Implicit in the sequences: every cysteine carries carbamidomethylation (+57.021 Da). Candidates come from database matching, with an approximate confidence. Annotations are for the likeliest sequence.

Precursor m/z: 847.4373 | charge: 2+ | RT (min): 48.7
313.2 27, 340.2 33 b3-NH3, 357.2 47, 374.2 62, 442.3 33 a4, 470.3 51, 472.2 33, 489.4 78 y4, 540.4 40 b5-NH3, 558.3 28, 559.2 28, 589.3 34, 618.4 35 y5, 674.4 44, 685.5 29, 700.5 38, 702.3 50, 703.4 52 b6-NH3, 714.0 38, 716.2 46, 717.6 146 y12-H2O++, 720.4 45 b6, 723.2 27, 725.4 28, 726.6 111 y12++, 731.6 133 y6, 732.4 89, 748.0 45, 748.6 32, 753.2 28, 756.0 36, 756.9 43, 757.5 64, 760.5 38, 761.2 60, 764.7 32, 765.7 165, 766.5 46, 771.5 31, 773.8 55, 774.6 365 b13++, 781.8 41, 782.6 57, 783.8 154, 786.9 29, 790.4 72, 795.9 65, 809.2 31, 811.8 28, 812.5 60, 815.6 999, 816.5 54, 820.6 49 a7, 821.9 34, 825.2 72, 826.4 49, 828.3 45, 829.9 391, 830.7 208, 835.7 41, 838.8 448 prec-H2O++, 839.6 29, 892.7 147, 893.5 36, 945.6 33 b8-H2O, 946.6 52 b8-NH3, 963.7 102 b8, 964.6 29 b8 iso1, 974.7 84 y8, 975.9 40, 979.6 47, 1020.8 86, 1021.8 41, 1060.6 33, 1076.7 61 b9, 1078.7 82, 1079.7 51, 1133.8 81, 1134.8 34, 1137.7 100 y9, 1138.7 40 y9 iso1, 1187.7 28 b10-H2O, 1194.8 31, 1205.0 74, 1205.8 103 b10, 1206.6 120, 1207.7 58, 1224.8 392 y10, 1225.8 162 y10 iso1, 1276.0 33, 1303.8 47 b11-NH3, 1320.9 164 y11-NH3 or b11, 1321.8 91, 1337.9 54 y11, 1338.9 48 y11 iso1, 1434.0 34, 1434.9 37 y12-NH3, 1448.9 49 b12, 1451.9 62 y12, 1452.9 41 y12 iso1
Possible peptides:
  NQNISYKDLEDKVK: very likely, 90%
Mods: none
Formula: C73H120N20O26
Calculated monoisotopic mass: 1692.8683 Da
Error: -4.8 ppm
Intensity explained: 40%
Protein's organism: Staphylococcus aureus
Precursor neutral mass: 1692.860 Da

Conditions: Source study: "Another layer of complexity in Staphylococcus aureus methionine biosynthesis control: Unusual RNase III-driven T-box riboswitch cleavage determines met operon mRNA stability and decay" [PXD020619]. The sample originates from Staphylococcus aureus subsp. aureus str. Newman. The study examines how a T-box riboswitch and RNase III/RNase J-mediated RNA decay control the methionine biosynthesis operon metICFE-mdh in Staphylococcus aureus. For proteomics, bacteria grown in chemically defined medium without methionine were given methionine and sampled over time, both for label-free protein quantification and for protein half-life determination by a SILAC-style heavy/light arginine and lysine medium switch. Conditions of this sample: strain: Newman; material: cells; medium: chemically defined medium without methionine; treatment: methionine addition after methionine deprivation; dose: 10 mM methionine; time: 60 min after methionine addition; method: Orbitrap Elite, label-free. Proteolytic enzyme: trypsin. Fragmentation type: CID. Low-resolution MS/MS; allow 0.5 m/z on fragment masses.